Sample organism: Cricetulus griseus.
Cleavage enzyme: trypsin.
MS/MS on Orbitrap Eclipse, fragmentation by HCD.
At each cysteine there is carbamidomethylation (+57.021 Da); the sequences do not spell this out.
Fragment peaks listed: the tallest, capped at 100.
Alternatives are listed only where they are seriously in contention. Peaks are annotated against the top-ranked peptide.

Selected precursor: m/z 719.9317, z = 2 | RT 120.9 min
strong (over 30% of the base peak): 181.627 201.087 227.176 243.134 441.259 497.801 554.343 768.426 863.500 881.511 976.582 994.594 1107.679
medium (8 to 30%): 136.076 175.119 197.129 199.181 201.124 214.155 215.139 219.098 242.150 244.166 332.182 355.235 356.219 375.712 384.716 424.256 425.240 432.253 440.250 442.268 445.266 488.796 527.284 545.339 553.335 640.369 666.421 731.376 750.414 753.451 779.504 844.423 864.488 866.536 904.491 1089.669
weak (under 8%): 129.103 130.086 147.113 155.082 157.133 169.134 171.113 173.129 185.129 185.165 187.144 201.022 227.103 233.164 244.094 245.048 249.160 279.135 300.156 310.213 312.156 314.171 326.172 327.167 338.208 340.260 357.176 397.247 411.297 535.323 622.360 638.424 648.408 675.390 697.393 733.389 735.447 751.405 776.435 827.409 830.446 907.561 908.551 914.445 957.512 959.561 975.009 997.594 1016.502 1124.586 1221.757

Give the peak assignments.
y2 +EA (219.098); y3 +L (332.182); y4 +L (445.266); y10 (997.594); b2 +QL (242.150); b3 +L (355.235); b4 +S (442.268); b7 +PGT (697.393); b8 +A (768.426); b9 +L (881.511); b10 +I (994.594); b11 +L (1107.679); y2-H2O (201.087); y3-H2O (314.171); b3-NH3 (338.208); b4-H2O (424.256); b4-NH3 (425.240); b8-H2O (750.414); b8-NH3 (751.405); b9-H2O (863.500); b9-NH3 (864.488); b10-H2O (976.582); b11-H2O (1089.669); a2 (214.155); internal-PG (155.082); internal-AL-CO (157.133); internal-LS-CO (173.129); internal-AL (185.129); internal-LL-CO (199.181); internal-LS (201.124); internal-LE-CO (215.139); internal-LL (227.176); internal-LE (243.134); internal-PGTA (327.167); internal-LIL (340.260); internal-LLE (356.219); internal-ALIL (411.297); internal-PGTAL (440.250); internal-PGTALI (553.335)

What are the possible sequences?
QLLSPGTALILLEA 98%